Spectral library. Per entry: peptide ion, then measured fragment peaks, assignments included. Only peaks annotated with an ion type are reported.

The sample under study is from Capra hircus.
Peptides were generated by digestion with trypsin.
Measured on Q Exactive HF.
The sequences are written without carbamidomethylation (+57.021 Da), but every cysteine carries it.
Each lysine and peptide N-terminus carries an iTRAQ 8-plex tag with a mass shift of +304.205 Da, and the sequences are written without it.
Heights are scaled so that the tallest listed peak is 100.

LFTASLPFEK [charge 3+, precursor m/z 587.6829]
<peaks>
305.210(43.3) <tag ion>
412.740(20.2) <y4++>
418.292(100.0) <b1>
451.312(75.0) <y1>
565.362(55.9) <b2>
580.359(41.4) <y2>
648.400(36.1) <b3-H2O>
666.414(24.2) <b3>
727.431(33.4) <y3>
737.449(34.5) <b4>
806.473(48.8) <b5-H2O>
824.481(66.4) <b5>
</peaks>
Reliability: 0.99

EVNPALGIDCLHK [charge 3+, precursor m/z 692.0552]
<peaks>
110.071(38.4) <imm. H>
133.043(7.7) <imm. C(cam)>
169.097(9.4) <internal PA>
171.113(3.9) <internal LG>
212.103(4.0) <internal NP>
214.118(5.1) <internal VN>
251.150(2.6) <internal LH>
276.065(4.8) <internal DC>
282.181(3.1) <internal PAL>
283.139(2.6) <internal NPA>
286.141(3.1) <internal GID>
294.690(25.4) <y2++>
305.209(8.2) <tag ion>
351.232(2.2) <y3++>
399.223(3.8) <internal LGID>
406.258(4.6) <a1>
431.248(4.0) <y4++>
434.251(47.7) <b1>
446.170(2.2) <internal GIDC>
451.314(40.1) <y1>
488.759(3.3) <y5++>
505.330(5.5) <a2>
515.307(2.1) <b2-H2O>
526.209(1.9) <internal DCLH>
533.320(25.7) <b2>
567.313(2.4) <internal PALGID>
570.361(2.2) <y2-H2O>
573.815(4.9) <y7++>
588.373(30.8) <y2>
619.369(4.0) <a3>
629.352(3.3) <b3-H2O>
630.345(5.3) <b3-NH3>
647.363(100.0) <b3>
701.461(5.6) <y3>
714.410(3.1) <y10++>
744.414(6.9) <b4>
787.459(7.9) <a5>
798.425(3.0) <b5-NH3>
815.453(28.8) <b5>
861.486(7.6) <y4>
928.550(7.6) <b6>
976.515(9.8) <y5>
985.556(16.9) <b7>
1089.608(2.7) <y6>
1098.635(2.1) <b8>
1146.620(10.5) <y7>
1213.680(4.4) <b9>
1259.702(4.7) <y8>
1330.744(1.9) <y9>
1427.811(2.5) <y10>
</peaks>
Reliability: 0.99

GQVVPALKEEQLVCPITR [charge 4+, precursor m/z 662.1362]
<peaks>
101.071(10.0) <imm. Q>
102.055(2.0) <imm. E>
133.043(5.3) <imm. C(cam)>
169.097(14.8) <internal PA>
175.119(11.2) <y1>
183.149(9.0) <internal PI-CO>
211.143(3.0) <internal PI>
242.150(2.4) <internal QL>
259.141(2.7) <y2-NH3>
276.167(3.5) <y2>
282.181(3.1) <internal PAL>
305.209(9.8) <tag ion>
362.231(19.6) <b1>
462.294(18.0) <a2>
469.278(5.4) <y4-NH3>
486.304(19.6) <y4>
490.290(100.0) <b2>
561.362(17.5) <a3>
589.358(73.7) <b3>
629.307(4.7) <y5-NH3>
646.331(19.1) <y5>
660.433(2.9) <a4>
688.427(15.4) <b4>
714.482(3.7) <internal PALK>
745.406(18.4) <y6>
819.454(2.9) <internal KEEQ>
830.484(2.5) <b10++>
838.968(3.8) <y11++>
843.520(4.4) <internal PALKE>
856.512(2.2) <b6>
858.496(12.1) <y7>
894.545(2.1) <b11++>
895.503(3.8) <y12++>
896.012(4.5) <y12++ isotope>
969.525(3.6) <y8-NH3>
970.545(2.1) <y14-H2O++>
972.564(3.4) <internal PALKEE>
979.552(12.7) <y14++>
980.056(19.6) <y14++ isotope>
986.562(10.9) <y8>
1115.580(6.4) <y9>
1244.638(10.3) <y10>
</peaks>
Reliability: 0.99

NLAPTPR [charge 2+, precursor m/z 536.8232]
<peaks>
112.087(12.4) <imm. R-NH3>
158.093(14.7) <y1-NH3>
175.119(36.6) <y1>
235.641(4.3) <y4++>
254.162(3.4) <y2-H2O>
255.145(100.0) <y2-NH3>
270.145(4.5) <internal APT>
272.172(30.7) <y2>
356.194(5.7) <y3-NH3>
373.220(4.2) <y3>
391.256(7.9) <a1>
419.251(80.7) <b1>
452.264(9.8) <y4-H2O>
453.245(17.5) <y4-NH3>
470.272(38.9) <y4>
504.341(20.8) <a2>
524.286(5.3) <y5-NH3>
527.814(4.6) <prec-H2O++>
528.308(10.0) <prec-NH3++>
532.335(46.5) <b2>
541.310(34.1) <y5>
575.376(8.3) <a3>
586.341(4.7) <b3-NH3>
603.373(44.5) <b3>
654.395(33.9) <y6>
783.456(4.0) <b5-H2O>
801.475(7.5) <b5>
</peaks>
Reliability: 0.99

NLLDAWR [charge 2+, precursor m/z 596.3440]
<peaks>
112.086(12.0) <imm. R-NH3>
158.092(29.1) <y1-NH3>
159.091(38.8) <imm. W>
175.119(100.0) <y1>
344.170(14.4) <y2-NH3>
361.198(5.9) <y2>
415.210(6.1) <y3-NH3>
419.250(37.1) <b1>
432.236(76.8) <y3>
504.341(8.4) <a2>
532.339(21.3) <b2>
547.263(8.3) <y4>
645.417(5.6) <b3>
660.350(12.5) <y5>
743.414(5.3) <b4-NH3>
760.448(29.7) <b4>
773.431(11.7) <y6>
831.482(7.0) <b5>
</peaks>
Reliability: 0.99

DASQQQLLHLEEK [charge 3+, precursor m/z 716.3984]
<peaks>
101.071(26.1) <imm. Q>
110.071(100.0) <imm. H>
198.087(2.4) <internal SQ-H2O>
216.098(4.2) <internal SQ>
223.156(16.2) <internal LH-CO>
251.150(23.6) <internal LH>
257.124(9.7) <internal QQ>
305.209(10.0) <tag ion>
364.234(6.1) <internal LLH>
380.192(3.4) <internal HLE>
420.235(40.8) <b1>
451.315(19.5) <y1>
463.281(3.1) <a2>
480.277(10.1) <y5++>
491.274(22.7) <b2>
509.236(3.2) <internal HLEE>
550.303(2.7) <a3>
560.295(11.3) <b3-H2O>
562.347(3.5) <y2-H2O>
578.304(22.4) <b3>
580.356(13.4) <y2>
663.360(3.6) <b9++>
678.369(4.4) <a4>
688.347(8.6) <b4-H2O>
691.388(7.7) <y3-H2O>
706.363(32.4) <b4>
709.401(24.6) <y3>
806.426(5.4) <a5>
822.483(24.1) <y4>
834.421(27.6) <b5>
934.488(8.7) <a6>
945.451(4.0) <b6-NH3>
959.542(17.4) <y5>
962.480(46.1) <b6>
1047.569(4.9) <a7>
1058.541(3.1) <b7-NH3>
1072.627(4.4) <y6>
1075.564(25.6) <b7>
1160.651(2.8) <a8>
1185.719(2.9) <y7>
1188.646(17.3) <b8>
</peaks>
Reliability: 0.99